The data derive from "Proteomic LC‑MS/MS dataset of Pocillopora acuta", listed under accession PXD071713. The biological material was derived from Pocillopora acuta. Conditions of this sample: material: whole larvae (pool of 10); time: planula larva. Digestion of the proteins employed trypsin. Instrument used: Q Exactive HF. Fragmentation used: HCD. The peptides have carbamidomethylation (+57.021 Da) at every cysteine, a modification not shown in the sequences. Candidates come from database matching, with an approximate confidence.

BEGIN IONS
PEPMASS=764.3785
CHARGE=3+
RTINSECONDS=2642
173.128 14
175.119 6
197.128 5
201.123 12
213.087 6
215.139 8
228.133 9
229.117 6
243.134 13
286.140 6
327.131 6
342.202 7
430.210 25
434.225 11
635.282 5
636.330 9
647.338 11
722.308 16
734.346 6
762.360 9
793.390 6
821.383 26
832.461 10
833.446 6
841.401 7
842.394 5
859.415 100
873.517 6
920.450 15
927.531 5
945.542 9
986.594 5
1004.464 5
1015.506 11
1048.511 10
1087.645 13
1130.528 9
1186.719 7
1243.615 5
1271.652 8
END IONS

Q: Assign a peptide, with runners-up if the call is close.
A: SPDFFQVVQLDGVPDNVGTEK
Posterior probability: 99%

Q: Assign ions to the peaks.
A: 197.128 is int. VP; 201.123 is int. LD-28; 213.087 is int. PD; 228.133 is int. QV; 229.117 is int. LD; 286.140 is int. LDG; 327.131 is int. PDN; 430.210 is y8^2; 434.225 is y4; 635.282 is int. PDFFQ; 647.338 is y6; 722.308 is b6; 734.346 is int. PDFFQV; 762.360 is y7; 793.390 is a7; 821.383 is b7; 841.401 is y8-18; 842.394 is y8-17; 859.415 is y8; 920.450 is b8; 1015.506 is y10; 1048.511 is b9; 1130.528 is y11; 1243.615 is y12

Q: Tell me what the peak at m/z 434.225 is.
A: m/z 434.225 is due to y4, that is, the last 4 residues (GTEK), charge 1+.

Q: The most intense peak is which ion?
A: What appears at m/z 859.415 is y8, namely the last 8 residues (PDNVGTEK), charge 1+.